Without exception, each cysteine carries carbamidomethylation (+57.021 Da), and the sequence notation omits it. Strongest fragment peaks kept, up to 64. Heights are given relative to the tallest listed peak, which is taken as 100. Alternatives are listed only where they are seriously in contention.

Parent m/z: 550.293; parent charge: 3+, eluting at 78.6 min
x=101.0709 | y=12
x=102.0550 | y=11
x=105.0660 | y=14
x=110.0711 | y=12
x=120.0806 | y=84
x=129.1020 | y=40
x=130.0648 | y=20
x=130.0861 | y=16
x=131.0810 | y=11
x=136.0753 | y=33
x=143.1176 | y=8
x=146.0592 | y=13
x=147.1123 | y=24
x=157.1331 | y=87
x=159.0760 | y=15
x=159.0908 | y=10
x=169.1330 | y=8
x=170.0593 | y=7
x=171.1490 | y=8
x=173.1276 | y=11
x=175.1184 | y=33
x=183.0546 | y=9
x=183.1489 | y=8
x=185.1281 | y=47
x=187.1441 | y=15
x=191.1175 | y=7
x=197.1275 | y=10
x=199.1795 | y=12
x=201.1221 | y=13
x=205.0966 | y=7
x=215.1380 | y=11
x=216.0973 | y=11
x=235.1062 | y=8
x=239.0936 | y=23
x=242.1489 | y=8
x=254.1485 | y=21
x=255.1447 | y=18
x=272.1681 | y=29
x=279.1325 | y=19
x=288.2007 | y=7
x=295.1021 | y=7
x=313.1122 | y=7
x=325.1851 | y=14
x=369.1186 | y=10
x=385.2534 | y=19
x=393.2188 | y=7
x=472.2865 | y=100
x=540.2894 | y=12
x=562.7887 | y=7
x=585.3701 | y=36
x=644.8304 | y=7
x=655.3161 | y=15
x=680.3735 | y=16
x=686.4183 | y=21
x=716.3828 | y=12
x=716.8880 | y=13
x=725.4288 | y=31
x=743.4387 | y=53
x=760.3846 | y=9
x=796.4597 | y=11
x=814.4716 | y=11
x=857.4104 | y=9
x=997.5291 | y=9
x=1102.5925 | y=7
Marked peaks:
175.1184,y1 +R
272.1681,y2 +P
385.2534,y3 +L
472.2865,y4 +S
585.3701,y5 +I
686.4183,y6 +T
743.4387,y7 +G
814.4716,y8 +A
185.1281,b2 +AI
255.1447,y2-17
725.4288,y7-18
796.4597,y8-18
644.8304,y13-18^2
254.1485,b3-18
325.1851,b4-18
157.1331,a2
131.0810,internal SA-28
159.0760,internal SA
173.1276,internal IS-28
187.1441,internal TI-28
197.1275,internal TI-18
201.1221,internal IS
205.0966,internal FG
215.1380,internal TI
120.0806,imm. F
Leading candidate: AISAFGSSNAGTISLPR (0.65); alternatively ALSAFGSSNAGTISLPR (0.35)
Observed mass: 1647.857 Da

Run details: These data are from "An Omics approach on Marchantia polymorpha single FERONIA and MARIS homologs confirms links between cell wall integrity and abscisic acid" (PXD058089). Taxonomy: Marchantia polymorpha. Recorded for this sample: run type: fraction series; material: thallus with rhizoids; pooled conditions: Tak-1, Tak-2, Mpfer-1, Mpmri-1; extract: strong cation exchange fractionation; fraction: SCX fraction 7. Enzyme used for proteolysis: trypsin. Mass spectrometer: Q Exactive Plus. Fragmentation method: HCD.